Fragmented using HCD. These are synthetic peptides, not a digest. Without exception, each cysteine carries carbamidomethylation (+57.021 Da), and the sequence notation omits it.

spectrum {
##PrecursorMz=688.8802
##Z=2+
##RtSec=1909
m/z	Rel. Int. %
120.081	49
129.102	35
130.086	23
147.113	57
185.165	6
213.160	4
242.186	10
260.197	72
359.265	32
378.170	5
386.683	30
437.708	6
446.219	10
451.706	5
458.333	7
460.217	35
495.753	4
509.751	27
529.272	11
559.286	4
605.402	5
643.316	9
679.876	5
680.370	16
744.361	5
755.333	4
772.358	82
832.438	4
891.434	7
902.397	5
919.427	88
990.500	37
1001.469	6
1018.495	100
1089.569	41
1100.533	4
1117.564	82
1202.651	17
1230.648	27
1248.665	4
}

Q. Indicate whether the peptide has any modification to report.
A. None.

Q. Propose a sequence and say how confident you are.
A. RTAAENEFVVLK
Confidence in the match: 99%
Other contenders: -

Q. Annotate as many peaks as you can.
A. 120.081 Imm-F; 129.102 y1-H2O; 130.086 y1-NH3; 147.113 y1; 185.165 int. VL-CO; 213.160 int. VL; 242.186 y2-H2O; 260.197 y2; 359.265 y3; 378.170 b7-NH3^2; 386.683 b7^2; 451.706 b8-NH3^2; 458.333 y4; 460.217 b8^2; 509.751 b9^2; 529.272 b5; 559.286 b10^2; 605.402 y5; 643.316 b6; 679.876 prec-H2O^2; 680.370 prec-NH3^2; 744.361 a7; 755.333 b7-NH3; 772.358 b7; 891.434 a8; 902.397 b8-NH3; 919.427 b8; 990.500 a9; 1001.469 b9-NH3; 1018.495 b9; 1089.569 a10; 1100.533 b10-NH3; 1117.564 b10; 1202.651 y11-H2O; 1230.648 b11

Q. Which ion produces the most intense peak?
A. At m/z 1018.495: b9, corresponding to the first 9 residues (RTAAENEFV), charge 1+.